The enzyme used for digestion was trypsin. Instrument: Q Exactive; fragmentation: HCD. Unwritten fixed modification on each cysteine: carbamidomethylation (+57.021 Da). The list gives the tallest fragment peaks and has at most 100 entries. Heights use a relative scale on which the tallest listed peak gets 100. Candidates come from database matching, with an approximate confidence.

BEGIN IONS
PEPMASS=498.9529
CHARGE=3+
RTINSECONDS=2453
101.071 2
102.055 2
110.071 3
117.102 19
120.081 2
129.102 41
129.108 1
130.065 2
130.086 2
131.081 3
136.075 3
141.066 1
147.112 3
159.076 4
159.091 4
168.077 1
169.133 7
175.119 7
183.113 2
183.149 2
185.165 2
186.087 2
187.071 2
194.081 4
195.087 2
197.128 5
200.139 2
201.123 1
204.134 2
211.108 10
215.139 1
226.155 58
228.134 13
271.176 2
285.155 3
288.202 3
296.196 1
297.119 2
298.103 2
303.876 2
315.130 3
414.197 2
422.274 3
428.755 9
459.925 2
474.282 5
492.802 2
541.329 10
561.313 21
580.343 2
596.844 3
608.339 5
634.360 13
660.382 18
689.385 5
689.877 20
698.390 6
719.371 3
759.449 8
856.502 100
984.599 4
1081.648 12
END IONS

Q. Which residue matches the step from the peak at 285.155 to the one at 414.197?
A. A difference of 129.042 is observed; it matches glutamate (E), residue mass 129.043.

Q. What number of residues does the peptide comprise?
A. The peptide has 13 residues.

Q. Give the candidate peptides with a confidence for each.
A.
* VQGEPKPVVSWLR [0.99]

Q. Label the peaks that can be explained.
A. 175.119 is y1 +R; 288.202 is y2 +L; 474.282 is y3 +W; 561.313 is y4 +S; 660.382 is y5 +V; 759.449 is y6 +V; 856.502 is y7 +P; 428.755 is y7 2+; 984.599 is y8 +K; 492.802 is y8 2+; 1081.648 is y9 +P; 541.329 is y9 2+; 634.360 is y11 2+ +GE; 698.390 is y12 2+ +Q; 228.134 is b2 +VQ; 285.155 is b3 +G; 414.197 is b4 +E; 271.176 is y2-NH3; 596.844 is y10-H2O 2+; 689.385 is y12-H2O 2+; 689.877 is y12-NH3 2+; 211.108 is b2-NH3; 719.371 is b7-NH3; 200.139 is a2; 159.076 is internal GE-CO; 169.133 is internal PV-CO; 186.087 is internal QG; 187.071 is internal GE; 197.128 is internal PV; 226.155 is internal PK; 296.196 is internal PVV; 297.119 is internal QGE-H2O; 315.130 is internal QGE; 422.274 is internal PKPV; 101.071 is imm Q; 102.055 is imm E; 159.091 is imm W

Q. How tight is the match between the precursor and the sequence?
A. A theoretical m/z of 498.9524 puts the error at +1.0 ppm.

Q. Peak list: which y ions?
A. y1, y2, y3, y4, y5, y6, y7, y8, y9, y11 and y12.